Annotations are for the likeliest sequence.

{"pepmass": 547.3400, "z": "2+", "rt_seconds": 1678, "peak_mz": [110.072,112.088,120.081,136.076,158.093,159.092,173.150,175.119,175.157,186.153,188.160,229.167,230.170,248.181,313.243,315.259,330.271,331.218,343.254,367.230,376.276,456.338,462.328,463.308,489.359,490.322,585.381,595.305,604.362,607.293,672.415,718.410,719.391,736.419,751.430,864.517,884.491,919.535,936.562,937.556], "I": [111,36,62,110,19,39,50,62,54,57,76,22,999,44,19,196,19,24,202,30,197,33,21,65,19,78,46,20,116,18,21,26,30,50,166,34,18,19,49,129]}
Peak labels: 230.170 [tag ion] | 343.254 [b1] | 376.276 [y1] | 315.259 [a1] | 751.430 [y6] | 604.362 [b4] | 490.322 [b2] | 120.081 [imm(F)] | 718.410 [b6] | 462.328 [a2]
Likeliest peptide: [TMT6plex]-LFGGGGK[TMT6plex] (95%)
Formula: C45[13C]8H86N10[15N]2O12
Calculated monoisotopic mass: 1092.6697 Da
Precursor error: -3.9 ppm
Share of listed intensity explained: 61%

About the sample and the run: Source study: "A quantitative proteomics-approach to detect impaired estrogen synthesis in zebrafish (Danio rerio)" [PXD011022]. In terms of species, the sample is from Danio rerio. The sample: material: testis; time: 21 days exposure. Cleavage enzyme: trypsin. The spectra were recorded on Q Exactive.